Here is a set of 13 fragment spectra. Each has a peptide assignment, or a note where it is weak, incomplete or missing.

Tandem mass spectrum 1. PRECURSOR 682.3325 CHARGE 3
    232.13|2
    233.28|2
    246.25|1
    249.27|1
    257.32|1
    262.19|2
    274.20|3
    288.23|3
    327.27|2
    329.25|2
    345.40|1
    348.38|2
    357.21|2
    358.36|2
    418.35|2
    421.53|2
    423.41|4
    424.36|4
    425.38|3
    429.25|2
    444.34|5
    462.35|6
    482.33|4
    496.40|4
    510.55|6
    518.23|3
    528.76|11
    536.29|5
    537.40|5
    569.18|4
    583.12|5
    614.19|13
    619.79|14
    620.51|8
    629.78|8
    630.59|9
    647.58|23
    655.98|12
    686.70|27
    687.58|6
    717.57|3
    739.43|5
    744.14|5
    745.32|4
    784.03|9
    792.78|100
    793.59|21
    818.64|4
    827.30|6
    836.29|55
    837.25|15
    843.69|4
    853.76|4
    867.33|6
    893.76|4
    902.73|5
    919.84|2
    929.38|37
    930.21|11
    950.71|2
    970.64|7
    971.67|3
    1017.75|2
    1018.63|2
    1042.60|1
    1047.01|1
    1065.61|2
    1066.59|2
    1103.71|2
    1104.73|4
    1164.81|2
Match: STWSPDPIGHNPTH[Carbamidomethyl]LSNK (confidence 0.50); alternatively STWSPDPIGH[Carbamidomethyl]NPTHLSNK (confidence 0.10)
Precursor neutral mass: 2043.976 Da
Matched peaks for the first candidate:
  357.21 b3-H2O
  528.76 y14+++
  619.79 y16+++
  647.58 y17-H2O+++
  686.70 y12++ or b13-H2O++
  739.43 y6-NH3
  744.14 y13++
  784.03 b14-H2O++ or y14-NH3++
  792.78 b14++ or y14++
  836.29 y15++
  929.38 y16++
  1104.73 y9

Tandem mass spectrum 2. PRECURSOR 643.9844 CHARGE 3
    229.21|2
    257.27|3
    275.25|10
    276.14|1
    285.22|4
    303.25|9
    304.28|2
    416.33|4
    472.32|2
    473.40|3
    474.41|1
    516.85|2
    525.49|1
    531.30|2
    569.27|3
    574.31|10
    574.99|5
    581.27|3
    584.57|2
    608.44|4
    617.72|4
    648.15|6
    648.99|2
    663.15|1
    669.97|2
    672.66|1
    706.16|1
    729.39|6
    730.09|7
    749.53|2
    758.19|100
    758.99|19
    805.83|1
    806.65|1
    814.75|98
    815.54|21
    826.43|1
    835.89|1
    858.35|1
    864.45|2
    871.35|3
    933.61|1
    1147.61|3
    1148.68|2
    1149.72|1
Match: [Acetyl]-FLLGYFPWDSTKEER (confidence 0.85)
Share of listed intensity explained: 73%
Bond coverage: 7 of 14
Precursor neutral mass: 1928.931 Da
Matched peaks:
  275.25 a2
  285.22 b2-H2O
  303.25 b2
  416.33 b3
  473.40 b4
  574.31 y9++
  581.27 y14+++
  608.44 a5
  648.15 y10++
  729.39 y11++
  758.19 y12++
  814.75 y13++
  864.45 y7
  1147.61 y9
  1148.68 y9 isotope

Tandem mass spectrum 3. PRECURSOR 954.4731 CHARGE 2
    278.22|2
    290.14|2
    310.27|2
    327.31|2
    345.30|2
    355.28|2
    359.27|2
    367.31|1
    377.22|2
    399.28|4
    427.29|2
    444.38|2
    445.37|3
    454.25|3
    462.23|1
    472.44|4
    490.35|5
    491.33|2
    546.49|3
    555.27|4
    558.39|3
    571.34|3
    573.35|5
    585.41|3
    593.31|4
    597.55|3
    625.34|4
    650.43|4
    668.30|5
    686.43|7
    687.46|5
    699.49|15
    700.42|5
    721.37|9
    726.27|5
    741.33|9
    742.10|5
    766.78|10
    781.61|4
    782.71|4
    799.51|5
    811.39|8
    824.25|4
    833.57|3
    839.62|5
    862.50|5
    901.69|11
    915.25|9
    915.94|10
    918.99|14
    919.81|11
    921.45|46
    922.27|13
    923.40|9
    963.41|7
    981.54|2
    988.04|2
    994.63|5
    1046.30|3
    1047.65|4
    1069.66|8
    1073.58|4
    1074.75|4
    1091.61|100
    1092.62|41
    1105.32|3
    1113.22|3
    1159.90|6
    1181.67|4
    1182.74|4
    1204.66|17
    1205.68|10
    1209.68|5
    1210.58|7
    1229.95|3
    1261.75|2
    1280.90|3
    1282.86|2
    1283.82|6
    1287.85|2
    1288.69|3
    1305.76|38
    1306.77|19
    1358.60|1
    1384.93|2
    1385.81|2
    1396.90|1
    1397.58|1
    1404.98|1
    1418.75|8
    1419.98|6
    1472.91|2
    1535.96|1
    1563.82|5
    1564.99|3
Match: unidentified
Precursor neutral mass: 1906.932 Da

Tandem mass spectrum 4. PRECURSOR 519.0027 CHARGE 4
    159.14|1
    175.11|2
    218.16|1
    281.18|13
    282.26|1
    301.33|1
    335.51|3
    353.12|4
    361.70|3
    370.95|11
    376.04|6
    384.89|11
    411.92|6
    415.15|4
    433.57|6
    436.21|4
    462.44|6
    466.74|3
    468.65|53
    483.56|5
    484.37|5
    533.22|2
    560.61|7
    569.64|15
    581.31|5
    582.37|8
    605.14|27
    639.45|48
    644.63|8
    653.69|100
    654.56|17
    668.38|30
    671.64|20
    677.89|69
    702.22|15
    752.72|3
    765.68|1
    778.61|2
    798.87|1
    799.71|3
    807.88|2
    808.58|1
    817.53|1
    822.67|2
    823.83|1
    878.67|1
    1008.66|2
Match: ASGDKE[Dehydrated]TPPAEGEGHEAPIAK (confidence 0.35); alternatively ASGDKET[Dehydrated]PPAEGEGHEAPIAK (confidence 0.30); alternatively ASGD[Dehydrated]KETPPAEGEGHEAPIAK (confidence 0.15); alternatively AS[Dehydrated]GDKETPPAEGEGHEAPIAK (confidence 0.05)
Precursor neutral mass: 2071.982 Da
Matched peaks for the first candidate:
  384.89 b8++
  411.92 y8++
  436.21 y13+++
  468.65 b10++ or y14+++
  569.64 y11++
  605.14 y12++
  639.45 y19+++
  644.63 y13-H2O++ or y13-NH3++
  653.69 y13++
  668.38 y20+++
  702.22 y14++
  752.72 y15++
  807.88 y16++

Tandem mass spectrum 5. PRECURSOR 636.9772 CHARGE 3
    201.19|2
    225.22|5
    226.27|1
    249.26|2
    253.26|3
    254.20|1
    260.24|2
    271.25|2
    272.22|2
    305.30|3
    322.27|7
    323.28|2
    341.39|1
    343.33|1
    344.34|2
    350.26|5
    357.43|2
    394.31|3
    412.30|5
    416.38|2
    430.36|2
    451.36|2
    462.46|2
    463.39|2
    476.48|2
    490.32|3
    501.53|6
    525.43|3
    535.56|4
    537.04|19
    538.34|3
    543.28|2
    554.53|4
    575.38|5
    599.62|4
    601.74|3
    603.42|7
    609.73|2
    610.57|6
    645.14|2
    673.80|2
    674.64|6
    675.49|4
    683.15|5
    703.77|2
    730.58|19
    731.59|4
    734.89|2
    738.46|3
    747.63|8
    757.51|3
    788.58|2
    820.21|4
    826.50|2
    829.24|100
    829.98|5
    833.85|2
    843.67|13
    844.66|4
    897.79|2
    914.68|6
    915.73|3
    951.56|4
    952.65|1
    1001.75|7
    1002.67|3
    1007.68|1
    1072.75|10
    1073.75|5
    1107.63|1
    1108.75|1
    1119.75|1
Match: [Delta:H(2)C(2)]-IIYEQEGVYIHSSC[Carbamidomethyl]GK (confidence 0.85)
Share of listed intensity explained: 32%
Bond coverage: 4 of 15
Precursor neutral mass: 1907.910 Da
Matched peaks:
  225.22 a2
  253.26 b2
  416.38 b3
  538.34 y5
  829.24 y14++
  951.56 y8
  952.65 y8 isotope

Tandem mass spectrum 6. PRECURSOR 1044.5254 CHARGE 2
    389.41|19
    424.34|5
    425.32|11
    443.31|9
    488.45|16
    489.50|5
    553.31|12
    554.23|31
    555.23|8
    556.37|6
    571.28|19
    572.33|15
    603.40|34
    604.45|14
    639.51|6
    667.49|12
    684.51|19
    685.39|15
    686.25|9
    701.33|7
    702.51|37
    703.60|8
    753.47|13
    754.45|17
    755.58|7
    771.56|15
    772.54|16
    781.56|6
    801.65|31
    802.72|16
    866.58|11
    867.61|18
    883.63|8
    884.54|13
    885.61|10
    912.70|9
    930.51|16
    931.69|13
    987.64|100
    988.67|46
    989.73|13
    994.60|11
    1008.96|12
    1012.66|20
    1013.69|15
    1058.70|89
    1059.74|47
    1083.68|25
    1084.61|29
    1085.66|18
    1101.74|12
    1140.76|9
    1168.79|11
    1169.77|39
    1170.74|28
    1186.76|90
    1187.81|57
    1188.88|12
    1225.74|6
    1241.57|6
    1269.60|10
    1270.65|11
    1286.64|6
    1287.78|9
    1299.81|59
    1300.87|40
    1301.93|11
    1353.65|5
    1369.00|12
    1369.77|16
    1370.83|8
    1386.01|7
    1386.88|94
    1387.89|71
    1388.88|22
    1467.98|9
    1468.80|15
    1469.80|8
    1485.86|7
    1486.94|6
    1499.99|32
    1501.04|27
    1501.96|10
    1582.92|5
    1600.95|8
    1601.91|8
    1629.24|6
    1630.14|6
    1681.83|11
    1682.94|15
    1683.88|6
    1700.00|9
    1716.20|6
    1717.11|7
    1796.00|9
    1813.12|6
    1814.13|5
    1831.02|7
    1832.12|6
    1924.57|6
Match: QEN[Deamidated]SELSLQAGEVVDVIEK (confidence 0.65); alternatively QENSELSLQ[Deamidated]AGEVVDVIEK (confidence 0.15)
Precursor neutral mass: 2087.036 Da
Matched peaks for the first candidate:
  389.41 y3
  443.31 b4-NH3
  488.45 y4
  489.50 y4 isotope
  571.28 b5-H2O
  603.40 y5
  604.45 y5 isotope
  684.51 y6-H2O or b6-H2O
  702.51 y6
  703.60 y6 isotope
  771.56 b7-H2O
  772.54 b7-NH3
  801.65 y7
  802.72 y7 isotope
  884.54 b8-H2O
  912.70 y8-H2O
  930.51 y8
  987.64 y9
  988.67 y9 isotope
  1012.66 b9-H2O
  1013.69 b9-H2O isotope
  1058.70 y10
  1059.74 y10 isotope
  1083.68 b10-H2O
  1084.61 b10-NH3
  1085.66 b10-NH3 isotope
  1101.74 b10
  1168.79 y11-H2O
  1169.77 y11-NH3
  1170.74 y11-NH3 isotope
  1186.76 y11
  1187.81 y11 isotope
  1269.60 b12-H2O
  1270.65 b12-NH3
  1287.78 b12
  1299.81 y12
  1300.87 y12 isotope
  1369.77 b13-NH3
  1370.83 b13-NH3 isotope
  1386.88 y13
  1387.89 y13 isotope
  1468.80 b14-NH3
  1469.80 b14-NH3 isotope
  1485.86 b14
  1486.94 b14 isotope
  1499.99 y14
  1501.04 y14 isotope
  1582.92 b15-H2O
  1600.95 b15
  1601.91 b15 isotope
  1681.83 b16-H2O
  1682.94 b16-NH3
  1683.88 b16-NH3 isotope
  1700.00 b16
  1796.00 b17-NH3
  1831.02 y17
  1832.12 y17 isotope

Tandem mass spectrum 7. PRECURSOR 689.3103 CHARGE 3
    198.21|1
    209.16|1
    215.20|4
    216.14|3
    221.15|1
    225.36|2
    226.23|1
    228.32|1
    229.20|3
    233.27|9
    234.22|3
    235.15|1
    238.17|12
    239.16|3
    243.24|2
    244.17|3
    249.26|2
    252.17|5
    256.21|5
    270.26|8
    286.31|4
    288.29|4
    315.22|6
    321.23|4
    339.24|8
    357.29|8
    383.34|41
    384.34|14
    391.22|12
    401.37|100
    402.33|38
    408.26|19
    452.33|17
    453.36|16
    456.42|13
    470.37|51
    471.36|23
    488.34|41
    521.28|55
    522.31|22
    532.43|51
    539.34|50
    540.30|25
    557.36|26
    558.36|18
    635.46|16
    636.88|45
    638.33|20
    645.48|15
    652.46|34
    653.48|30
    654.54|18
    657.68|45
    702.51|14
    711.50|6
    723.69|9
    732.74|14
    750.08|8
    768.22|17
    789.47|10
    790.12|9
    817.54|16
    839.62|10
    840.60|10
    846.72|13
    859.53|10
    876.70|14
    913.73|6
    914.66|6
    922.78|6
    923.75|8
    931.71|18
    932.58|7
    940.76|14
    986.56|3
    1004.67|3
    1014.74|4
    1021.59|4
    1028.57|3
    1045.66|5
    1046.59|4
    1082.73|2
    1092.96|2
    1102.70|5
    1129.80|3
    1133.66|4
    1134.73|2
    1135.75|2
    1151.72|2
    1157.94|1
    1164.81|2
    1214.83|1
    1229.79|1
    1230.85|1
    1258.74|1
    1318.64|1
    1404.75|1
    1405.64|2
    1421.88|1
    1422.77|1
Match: SVQSSNSTTENNN[Deamidated]GLGNWR (confidence 0.95)
Share of listed intensity explained: 21%
Bond coverage: 12 of 18
Precursor neutral mass: 2064.909 Da
Matched peaks:
  238.17 y3++
  315.22 b3
  532.43 y4
  638.33 y11++
  645.48 y5
  702.51 y6
  711.50 b14++
  723.69 y13-H2O++
  732.74 y13++
  768.22 b15++
  789.47 y14++
  817.54 y7
  876.70 y16++
  931.71 y8
  932.58 y8 isotope
  940.76 y17++
  1021.59 b10
  1028.57 y9-NH3
  1045.66 y9
  1046.59 y9 isotope
  1135.75 b11

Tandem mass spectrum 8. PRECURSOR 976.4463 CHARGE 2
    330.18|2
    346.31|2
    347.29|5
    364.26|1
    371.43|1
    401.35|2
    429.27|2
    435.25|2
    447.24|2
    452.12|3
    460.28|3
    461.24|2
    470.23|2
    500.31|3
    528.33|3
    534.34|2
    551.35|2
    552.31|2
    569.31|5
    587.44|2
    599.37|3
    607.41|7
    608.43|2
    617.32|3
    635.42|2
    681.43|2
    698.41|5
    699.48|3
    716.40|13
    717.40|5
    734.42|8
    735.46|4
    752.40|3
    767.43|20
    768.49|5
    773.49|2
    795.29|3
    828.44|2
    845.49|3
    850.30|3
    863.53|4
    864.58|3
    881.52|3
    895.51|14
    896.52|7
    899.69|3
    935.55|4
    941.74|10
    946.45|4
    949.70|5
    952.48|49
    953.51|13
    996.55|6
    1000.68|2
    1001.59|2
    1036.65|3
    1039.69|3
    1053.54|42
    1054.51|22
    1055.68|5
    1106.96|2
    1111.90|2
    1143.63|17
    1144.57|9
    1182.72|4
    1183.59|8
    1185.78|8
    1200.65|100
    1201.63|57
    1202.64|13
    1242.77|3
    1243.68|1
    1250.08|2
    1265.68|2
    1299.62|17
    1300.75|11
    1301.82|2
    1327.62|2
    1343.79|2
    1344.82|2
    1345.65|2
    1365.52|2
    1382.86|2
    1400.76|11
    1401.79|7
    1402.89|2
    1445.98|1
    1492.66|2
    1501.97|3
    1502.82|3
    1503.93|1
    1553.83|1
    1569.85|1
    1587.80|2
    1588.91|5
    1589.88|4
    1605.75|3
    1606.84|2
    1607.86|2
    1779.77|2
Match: FSESTTVFTGQC[Carbamidomethyl]FID[Carbamidomethyl]R (confidence 0.75)
Precursor neutral mass: 1950.878 Da
Matched peaks:
  346.31 b3-H2O
  347.29 y2
  364.26 b3
  460.28 y3
  534.34 b5-H2O
  552.31 b5
  607.41 y4
  608.43 y4 isotope
  635.42 b6-H2O
  734.42 b7-H2O
  735.46 b7-H2O isotope
  752.40 b7
  767.43 y5
  768.49 y5 isotope
  881.52 b8-H2O
  895.51 y6
  896.52 y6 isotope
  935.55 y7-NH3
  952.48 y7
  953.51 y7 isotope
  1000.68 b9
  1039.69 b10-H2O
  1053.54 y8
  1054.51 y8 isotope
  1183.59 y9-NH3
  1185.78 b11
  1200.65 y9
  1201.63 y9 isotope
  1299.62 y10
  1300.75 y10 isotope
  1327.62 b12-H2O
  1345.65 b12
  1400.76 y11
  1401.79 y11 isotope
  1587.80 b14-H2O
  1605.75 b14
  1606.84 b14 isotope

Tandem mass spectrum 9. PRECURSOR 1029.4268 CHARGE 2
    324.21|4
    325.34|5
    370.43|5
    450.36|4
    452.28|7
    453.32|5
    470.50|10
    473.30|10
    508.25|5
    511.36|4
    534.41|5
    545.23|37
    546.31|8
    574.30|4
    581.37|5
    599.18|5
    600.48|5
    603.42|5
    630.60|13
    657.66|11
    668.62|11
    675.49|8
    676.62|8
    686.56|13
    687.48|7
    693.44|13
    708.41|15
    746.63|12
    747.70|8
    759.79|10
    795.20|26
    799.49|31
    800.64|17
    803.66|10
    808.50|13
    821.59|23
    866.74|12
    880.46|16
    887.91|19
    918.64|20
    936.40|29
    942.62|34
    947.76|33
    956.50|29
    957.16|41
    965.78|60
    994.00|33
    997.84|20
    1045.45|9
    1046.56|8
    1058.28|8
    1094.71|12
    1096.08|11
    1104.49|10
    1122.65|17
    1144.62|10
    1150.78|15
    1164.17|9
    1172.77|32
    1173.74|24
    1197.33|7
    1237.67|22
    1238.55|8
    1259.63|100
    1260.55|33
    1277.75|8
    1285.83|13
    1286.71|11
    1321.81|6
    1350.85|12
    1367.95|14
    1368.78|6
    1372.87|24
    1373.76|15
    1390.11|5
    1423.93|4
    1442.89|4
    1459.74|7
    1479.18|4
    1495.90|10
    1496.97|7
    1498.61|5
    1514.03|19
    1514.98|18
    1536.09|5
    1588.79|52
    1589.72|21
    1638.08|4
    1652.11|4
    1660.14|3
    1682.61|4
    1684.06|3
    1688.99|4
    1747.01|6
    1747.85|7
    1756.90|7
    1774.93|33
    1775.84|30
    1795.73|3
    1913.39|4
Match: SC[Carbamidomethyl]C[Carbamidomethyl]DYSLHVDISEWHK with a sodium ion in place of a proton (+21.982 Da) (unlocalised) (confidence 0.90)
Precursor neutral mass: 2056.839 Da
Matched peaks:
  452.28 y3-H2O
  470.50 y3
  545.23 b4
  546.31 b4 isotope
  581.37 y4-H2O
  630.60 b10++
  668.62 y5-H2O
  686.56 y5
  687.48 y5 isotope
  708.41 b5
  795.20 b6 or b13++
  799.49 y6
  800.64 y6 isotope
  880.46 a7
  956.50 b15++
  1045.45 b8
  1144.62 b9
  1150.78 y9
  1259.63 b10
  1260.55 b10 isotope
  1350.85 y11
  1372.87 b11
  1373.76 b11 isotope
  1459.74 b12
  1495.90 y12-H2O
  1514.03 y12
  1514.98 y12 isotope
  1588.79 b13
  1589.72 b13 isotope
  1756.90 b14-H2O
  1774.93 b14
  1775.84 b14 isotope

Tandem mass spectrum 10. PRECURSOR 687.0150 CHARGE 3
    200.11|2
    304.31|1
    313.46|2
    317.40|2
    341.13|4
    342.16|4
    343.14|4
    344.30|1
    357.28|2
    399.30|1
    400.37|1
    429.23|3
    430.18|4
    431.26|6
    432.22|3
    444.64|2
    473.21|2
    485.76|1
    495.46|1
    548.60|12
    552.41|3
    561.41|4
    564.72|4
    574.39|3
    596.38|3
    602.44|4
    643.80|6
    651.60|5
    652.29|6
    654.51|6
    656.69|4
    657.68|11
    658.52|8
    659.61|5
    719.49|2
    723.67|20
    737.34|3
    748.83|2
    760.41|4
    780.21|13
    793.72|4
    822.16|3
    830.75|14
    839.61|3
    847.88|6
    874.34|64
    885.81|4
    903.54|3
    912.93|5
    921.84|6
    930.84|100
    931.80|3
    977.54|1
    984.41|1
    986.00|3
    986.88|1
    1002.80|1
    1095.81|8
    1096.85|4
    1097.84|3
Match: AQLSTILEEE[Carbamidomethyl]KAQQEER (confidence 0.30); alternatively AQLSTILEE[Carbamidomethyl]EKAQQEER (confidence 0.20); alternatively AQLSTILEEEK[Carbamidomethyl]AQQEER (confidence 0.20)
Precursor neutral mass: 2058.023 Da
Matched peaks for the first candidate:
  561.41 y4
  596.38 b6-H2O
  602.44 y9++
  723.67 y11++
  760.41 y6
  780.21 y12++
  830.75 y13++
  874.34 y14++
  930.84 y15++

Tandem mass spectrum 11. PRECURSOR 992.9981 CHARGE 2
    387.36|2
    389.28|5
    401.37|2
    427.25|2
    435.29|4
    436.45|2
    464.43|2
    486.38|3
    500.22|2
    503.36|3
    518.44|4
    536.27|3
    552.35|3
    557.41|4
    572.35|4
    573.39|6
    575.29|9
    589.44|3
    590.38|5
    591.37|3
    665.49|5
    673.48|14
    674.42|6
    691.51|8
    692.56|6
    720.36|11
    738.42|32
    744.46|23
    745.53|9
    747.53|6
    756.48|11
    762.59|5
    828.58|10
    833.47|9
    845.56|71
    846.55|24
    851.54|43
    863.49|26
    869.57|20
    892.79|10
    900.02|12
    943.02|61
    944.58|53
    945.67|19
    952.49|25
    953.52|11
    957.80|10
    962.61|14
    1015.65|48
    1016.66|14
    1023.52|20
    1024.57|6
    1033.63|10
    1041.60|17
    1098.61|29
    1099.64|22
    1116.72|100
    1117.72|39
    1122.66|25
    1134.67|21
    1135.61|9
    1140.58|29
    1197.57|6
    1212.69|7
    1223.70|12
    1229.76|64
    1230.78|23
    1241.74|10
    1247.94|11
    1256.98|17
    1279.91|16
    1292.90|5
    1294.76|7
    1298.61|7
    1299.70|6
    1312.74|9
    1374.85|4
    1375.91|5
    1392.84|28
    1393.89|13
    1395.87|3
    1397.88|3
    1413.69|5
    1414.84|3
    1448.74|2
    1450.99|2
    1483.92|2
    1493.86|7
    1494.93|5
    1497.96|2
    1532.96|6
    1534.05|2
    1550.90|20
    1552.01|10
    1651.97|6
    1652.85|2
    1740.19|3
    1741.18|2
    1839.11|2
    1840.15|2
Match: GEFTGTYITAVTATS[Dehydrated]NEIK (confidence 0.60); alternatively GEFTGTYITAVTAT[Dehydrated]SNEIK (confidence 0.25)
Precursor neutral mass: 1983.982 Da
Matched peaks for the first candidate:
  389.28 y3
  435.29 b4
  486.38 y4-NH3
  503.36 y4
  572.35 y5
  575.29 b6-H2O
  673.48 y6
  674.42 y6 isotope
  738.42 b7-H2O
  744.46 y7
  745.53 y7 isotope
  747.53 y14++
  756.48 b7
  828.58 y8-NH3
  845.56 y8
  846.55 y8 isotope
  851.54 b8-H2O
  869.57 b8
  900.02 y17++
  944.58 y9
  945.67 y9 isotope
  952.49 b9-H2O
  953.52 b9-H2O isotope
  1015.65 y10
  1016.66 y10 isotope
  1023.52 b10-H2O
  1041.60 b10
  1098.61 y11-H2O
  1116.72 y11
  1117.72 y11 isotope
  1122.66 b11-H2O
  1140.58 b11
  1212.69 y12-NH3
  1223.70 b12-H2O
  1229.76 y12
  1230.78 y12 isotope
  1241.74 b12
  1294.76 b13-H2O
  1312.74 b13
  1374.85 y13-H2O
  1392.84 y13
  1393.89 y13 isotope
  1395.87 b14-H2O
  1413.69 b14
  1414.84 b14 isotope
  1493.86 y14
  1494.93 y14 isotope
  1532.96 y15-H2O
  1534.05 y15-H2O isotope
  1550.90 y15
  1552.01 y15 isotope
  1651.97 y16
  1652.85 y16 isotope
  1839.11 b18
  1840.15 b18 isotope

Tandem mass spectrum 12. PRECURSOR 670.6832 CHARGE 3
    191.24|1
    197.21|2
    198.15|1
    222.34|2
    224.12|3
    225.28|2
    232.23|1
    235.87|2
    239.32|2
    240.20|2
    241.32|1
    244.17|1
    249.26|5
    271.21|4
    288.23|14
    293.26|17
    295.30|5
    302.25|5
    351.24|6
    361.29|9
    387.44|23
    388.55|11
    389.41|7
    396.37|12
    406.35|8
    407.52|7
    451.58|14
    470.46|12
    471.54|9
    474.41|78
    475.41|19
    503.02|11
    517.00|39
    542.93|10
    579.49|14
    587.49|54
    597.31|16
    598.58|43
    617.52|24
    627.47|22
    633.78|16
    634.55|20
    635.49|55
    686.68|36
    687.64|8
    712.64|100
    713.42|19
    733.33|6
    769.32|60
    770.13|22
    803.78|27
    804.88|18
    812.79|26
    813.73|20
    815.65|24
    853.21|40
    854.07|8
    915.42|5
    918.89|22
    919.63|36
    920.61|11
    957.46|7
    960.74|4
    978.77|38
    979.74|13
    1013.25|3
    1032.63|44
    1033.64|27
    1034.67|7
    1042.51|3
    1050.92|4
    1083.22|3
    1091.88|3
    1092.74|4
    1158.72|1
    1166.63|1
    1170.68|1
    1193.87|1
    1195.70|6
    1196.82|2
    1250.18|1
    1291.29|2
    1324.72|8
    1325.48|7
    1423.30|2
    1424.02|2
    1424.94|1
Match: [Delta:H(2)C(2)]-FQLTDC[Carbamidomethyl]QIYEVLSVIR (confidence 0.85)
Share of listed intensity explained: 60%
Bond coverage: 10 of 15
Precursor neutral mass: 2009.028 Da
Matched peaks:
  288.23 y2
  302.25 b2
  387.44 y3
  396.37 b6++
  474.41 y4
  475.41 y4 isotope
  517.00 b8++
  587.49 y5
  598.58 b9++
  686.68 y6
  687.64 y6 isotope
  712.64 b11++
  769.32 b12++
  803.78 b13-H2O++
  812.79 b13++
  815.65 y7
  853.21 b14-H2O++
  918.89 b15++ or y15++
  960.74 y8-H2O
  978.77 y8
  979.74 y8 isotope
  1032.63 b8
  1033.64 b8 isotope
  1091.88 y9
  1195.70 b9
  1196.82 b9 isotope
  1324.72 b10

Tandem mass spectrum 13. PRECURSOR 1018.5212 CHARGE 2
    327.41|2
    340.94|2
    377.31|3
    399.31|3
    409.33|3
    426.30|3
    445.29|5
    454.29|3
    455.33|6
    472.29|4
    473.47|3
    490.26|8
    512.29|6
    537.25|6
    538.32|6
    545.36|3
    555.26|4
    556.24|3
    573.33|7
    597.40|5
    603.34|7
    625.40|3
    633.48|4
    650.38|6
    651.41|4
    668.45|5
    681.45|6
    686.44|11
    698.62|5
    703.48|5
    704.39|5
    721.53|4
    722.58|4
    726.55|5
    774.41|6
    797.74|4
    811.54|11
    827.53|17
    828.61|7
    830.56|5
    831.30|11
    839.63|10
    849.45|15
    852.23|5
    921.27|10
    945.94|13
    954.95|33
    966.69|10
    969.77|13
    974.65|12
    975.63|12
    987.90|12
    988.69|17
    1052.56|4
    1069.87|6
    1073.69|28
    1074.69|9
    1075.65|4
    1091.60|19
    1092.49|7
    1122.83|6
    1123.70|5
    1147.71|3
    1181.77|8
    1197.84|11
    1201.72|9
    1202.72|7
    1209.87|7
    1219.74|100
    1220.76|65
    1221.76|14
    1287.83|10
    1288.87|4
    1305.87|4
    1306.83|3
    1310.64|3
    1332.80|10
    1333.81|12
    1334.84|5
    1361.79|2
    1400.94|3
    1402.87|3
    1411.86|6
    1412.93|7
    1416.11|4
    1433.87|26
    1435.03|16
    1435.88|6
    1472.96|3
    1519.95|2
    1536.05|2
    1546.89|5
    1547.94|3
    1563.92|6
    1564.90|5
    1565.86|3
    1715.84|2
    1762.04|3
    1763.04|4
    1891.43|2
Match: unknown
Precursor neutral mass: 2035.028 Da

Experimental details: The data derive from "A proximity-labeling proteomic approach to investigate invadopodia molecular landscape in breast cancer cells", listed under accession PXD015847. Source species: Homo sapiens. BioID proximity biotinylation was used to map the in-cell neighbours of the invadopodia protein Tks5 in MDA-MB-231 breast cancer cells seeded on gelatin. Biotinylated proteins captured from cells expressing full-length Tks5-BirA*, PX-domain-deleted Tks5-BirA* (short form, not localized to invadopodia) or BirA* alone were compared by label-free quantification, with biological duplicates each injected three times. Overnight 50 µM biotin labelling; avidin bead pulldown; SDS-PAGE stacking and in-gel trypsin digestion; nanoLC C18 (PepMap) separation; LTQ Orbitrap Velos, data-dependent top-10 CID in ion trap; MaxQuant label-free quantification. Proteins were subjected to digestion with trypsin. The instrument used was LTQ Orbitrap Velos. MS2 resolution: low (0.5 m/z tolerance).